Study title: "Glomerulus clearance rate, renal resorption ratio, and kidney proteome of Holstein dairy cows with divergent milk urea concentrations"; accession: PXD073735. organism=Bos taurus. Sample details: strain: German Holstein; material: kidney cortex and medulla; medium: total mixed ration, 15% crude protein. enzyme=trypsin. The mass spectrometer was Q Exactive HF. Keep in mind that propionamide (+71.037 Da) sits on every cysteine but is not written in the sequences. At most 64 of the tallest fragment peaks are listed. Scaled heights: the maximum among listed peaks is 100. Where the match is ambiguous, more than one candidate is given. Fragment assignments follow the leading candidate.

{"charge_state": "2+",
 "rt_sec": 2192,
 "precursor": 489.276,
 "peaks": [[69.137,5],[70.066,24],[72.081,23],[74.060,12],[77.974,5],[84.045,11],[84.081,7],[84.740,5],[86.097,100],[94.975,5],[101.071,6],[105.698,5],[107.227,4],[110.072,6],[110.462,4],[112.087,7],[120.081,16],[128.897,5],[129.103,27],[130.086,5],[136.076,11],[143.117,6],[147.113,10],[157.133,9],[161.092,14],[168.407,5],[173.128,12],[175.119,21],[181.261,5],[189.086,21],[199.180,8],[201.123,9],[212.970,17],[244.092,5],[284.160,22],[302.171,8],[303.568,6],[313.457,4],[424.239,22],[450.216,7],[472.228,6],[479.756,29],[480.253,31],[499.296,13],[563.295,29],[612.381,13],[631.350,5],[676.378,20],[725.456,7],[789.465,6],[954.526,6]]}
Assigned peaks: 175.119 is y1 +R | 450.216 is y3 +M[Oxidation]Q | 563.295 is y4 +L | 676.378 is y5 +L | 789.465 is y6 +L | 189.086 is b2 +TS | 302.171 is b3 +L | 499.296 is y4-CH4SO | 612.381 is y5-CH4SO | 284.160 is b3-H2O | 74.060 is a1 | 161.092 is a2 | 84.045 is imm Q-NH3 | 86.097 is imm L/I | 101.071 is imm Q | 112.087 is imm R-NH3
Top candidate: TSLLLM[Oxidation]QR
Confidence: almost certain
Modified residues: oxidation on M6 | Formula: C41H76N12O13S | Calculated mass: 976.5376 Da | Backbone bonds with an ion: 5 of 7 | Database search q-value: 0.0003 | Precursor neutral mass: 976.537 Da | Order not fixed by the main ion series: T1-S2, M6-Q7